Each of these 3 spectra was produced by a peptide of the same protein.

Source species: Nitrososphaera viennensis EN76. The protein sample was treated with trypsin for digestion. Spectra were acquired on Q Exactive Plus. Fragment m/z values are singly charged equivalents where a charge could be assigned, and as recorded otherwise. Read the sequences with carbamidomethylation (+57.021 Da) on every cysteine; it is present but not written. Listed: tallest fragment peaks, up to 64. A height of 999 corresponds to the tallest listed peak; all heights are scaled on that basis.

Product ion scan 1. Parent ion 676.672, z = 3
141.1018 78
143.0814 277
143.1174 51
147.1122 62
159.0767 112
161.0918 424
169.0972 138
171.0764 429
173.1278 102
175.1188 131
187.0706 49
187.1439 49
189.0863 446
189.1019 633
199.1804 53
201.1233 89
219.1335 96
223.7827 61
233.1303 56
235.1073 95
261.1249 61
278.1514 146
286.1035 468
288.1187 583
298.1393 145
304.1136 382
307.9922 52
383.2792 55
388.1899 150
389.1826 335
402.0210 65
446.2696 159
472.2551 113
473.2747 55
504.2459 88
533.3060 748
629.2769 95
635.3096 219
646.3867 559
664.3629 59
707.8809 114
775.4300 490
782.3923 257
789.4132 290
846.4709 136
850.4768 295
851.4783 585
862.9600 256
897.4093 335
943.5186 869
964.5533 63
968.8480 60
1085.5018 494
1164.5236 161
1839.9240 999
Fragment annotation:
y1 +R: 175.12
y4 +TLG: 446.27
y5 +S: 533.31
y6 +L: 646.39
y7 +E: 775.43
y8 +A: 846.47
y9 +P: 943.52
y9++: 472.26
y12++ +RLD: 664.36
y13++ +S: 707.88
y14++ +Y: 789.41
y15++ +F: 862.96
y16 +D: 1839.92
b2 +ST: 189.09
b3 +D: 304.11
b9: 1085.50
b2-H2O: 171.08
b3-H2O: 286.10
b10-H2O: 1164.52
a2: 161.09
int. PA-CO: 141.10
int. PA: 169.10
int. LS-CO: 173.13
int. LS: 201.12
int. PAE: 298.14
Interpretation: STDFYSRLDPAELSTLGR
Posterior probability: 0.99

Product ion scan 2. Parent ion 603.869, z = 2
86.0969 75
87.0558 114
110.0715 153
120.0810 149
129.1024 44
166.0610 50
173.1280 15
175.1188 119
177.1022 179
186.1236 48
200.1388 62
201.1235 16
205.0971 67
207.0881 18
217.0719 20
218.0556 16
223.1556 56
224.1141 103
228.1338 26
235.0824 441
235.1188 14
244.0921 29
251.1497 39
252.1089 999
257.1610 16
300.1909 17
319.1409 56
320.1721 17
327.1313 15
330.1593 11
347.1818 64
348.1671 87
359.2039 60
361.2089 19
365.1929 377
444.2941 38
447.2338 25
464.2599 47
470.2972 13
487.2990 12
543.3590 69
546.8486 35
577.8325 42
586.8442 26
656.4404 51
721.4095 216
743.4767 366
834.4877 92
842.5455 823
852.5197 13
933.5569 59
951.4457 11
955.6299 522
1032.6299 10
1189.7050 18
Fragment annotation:
y1 +R: 175.12
y4 +AVV: 444.29
y5 +V: 543.36
y6 +L: 656.44
y7 +S: 743.48
y8 +V: 842.55
y9 +I: 955.63
y10++ +H: 546.85
b2 +NH: 252.11
b3 +I: 365.19
b4 +V: 464.26
b8: 834.49
b9 +V: 933.56
b10 +V: 1032.63
y2-NH3: 257.16
b2-NH3: 235.08
b3-H2O: 347.18
b3-NH3: 348.17
b4-NH3: 447.23
a1: 87.06
a2: 224.11
int. SL-CO: 173.13
int. SL: 201.12
int. HI-CO: 223.16
int. HI: 251.15
int. IVS: 300.19
imm L/I: 86.10
imm H: 110.07
Interpretation: NHIVSLVAVVR
Posterior probability: 0.99

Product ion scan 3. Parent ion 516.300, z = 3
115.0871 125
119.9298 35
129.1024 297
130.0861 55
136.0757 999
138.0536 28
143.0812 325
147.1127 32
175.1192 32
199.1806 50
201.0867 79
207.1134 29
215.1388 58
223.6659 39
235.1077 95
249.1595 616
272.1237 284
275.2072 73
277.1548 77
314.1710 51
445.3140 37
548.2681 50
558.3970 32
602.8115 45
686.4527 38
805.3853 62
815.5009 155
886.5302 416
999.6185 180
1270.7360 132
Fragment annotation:
y1 +K: 147.11
y2 +K: 275.21
y4 +GI: 445.31
y5 +L: 558.40
y6 +Q: 686.45
y7 +E: 815.50
y8 +A: 886.53
y9 +L: 999.62
y12 +AAE: 1270.74
b2 +LY: 277.15
b5 +AAE: 548.27
y1-H2O: 129.10
y1-NH3: 130.09
a2: 249.16
int. AA-CO: 115.09
int. AA: 143.08
int. AE: 201.09
int. YA-CO: 207.11
int. YA: 235.11
int. AAE: 272.12
int. AEL: 314.17
imm Y: 136.08
Interpretation: LYAAELAEQLGIKK
Posterior probability: 0.99

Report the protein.
ORC1-type DNA replication protein (cdc6-1, A0A060HGN6).

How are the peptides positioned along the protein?
STDFYSRLDPAELSTLGR (221-238), NHIVSLVAVVR (338-348), LYAAELAEQLGIKK (365-378).

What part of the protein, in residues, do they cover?
10% of the sequence (43 out of 423 residues).